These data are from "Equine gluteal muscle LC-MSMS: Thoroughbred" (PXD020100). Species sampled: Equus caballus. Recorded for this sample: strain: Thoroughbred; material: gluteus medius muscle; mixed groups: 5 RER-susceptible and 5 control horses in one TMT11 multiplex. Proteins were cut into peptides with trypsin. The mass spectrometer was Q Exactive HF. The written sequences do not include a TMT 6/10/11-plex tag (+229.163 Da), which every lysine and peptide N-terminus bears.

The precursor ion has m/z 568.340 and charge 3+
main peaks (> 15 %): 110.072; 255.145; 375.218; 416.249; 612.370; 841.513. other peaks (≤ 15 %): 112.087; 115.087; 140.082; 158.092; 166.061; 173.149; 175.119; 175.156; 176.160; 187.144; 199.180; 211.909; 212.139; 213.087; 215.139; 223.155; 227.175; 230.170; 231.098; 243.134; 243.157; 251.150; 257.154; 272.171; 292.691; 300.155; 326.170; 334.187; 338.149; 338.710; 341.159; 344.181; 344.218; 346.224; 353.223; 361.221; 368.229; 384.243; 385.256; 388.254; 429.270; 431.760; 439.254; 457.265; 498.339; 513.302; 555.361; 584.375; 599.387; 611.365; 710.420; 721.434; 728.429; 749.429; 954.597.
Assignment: WPVHLLETLLPR, uncertain; else WPVHLIETLLPR, uncertain
Peak identities for the leading candidate: [(110.072, "imm(H)"), (112.087, "imm(R-17)"), (158.092, "y1-17"), (175.119, "y1"), (187.144, "TL-28 internal"), (199.180, "LL-28 internal"), (213.087, "ET-18 internal"), (215.139, "TL internal"), (223.155, "HL-28 internal"), (227.175, "LL internal"), (230.170, "whole tag"), (231.098, "ET internal"), (243.134, "LE internal"), (251.150, "HL internal"), (255.145, "y2-17"), (272.171, "y2"), (326.170, "LET-18 internal"), (334.187, "PVH internal"), (344.181, "LET internal"), (368.229, "y3-17"), (375.218, "b4^2"), (385.256, "y3"), (388.254, "a1"), (416.249, "b1"), (431.760, "b5^2"), (457.265, "LLET internal"), (498.339, "y4"), (513.302, "b2"), (584.375, "a3"), (599.387, "y5"), (612.370, "b3"), (710.420, "y6-18"), (721.434, "a4"), (728.429, "y6"), (749.429, "b4"), (841.513, "y7"), (954.597, "y8")]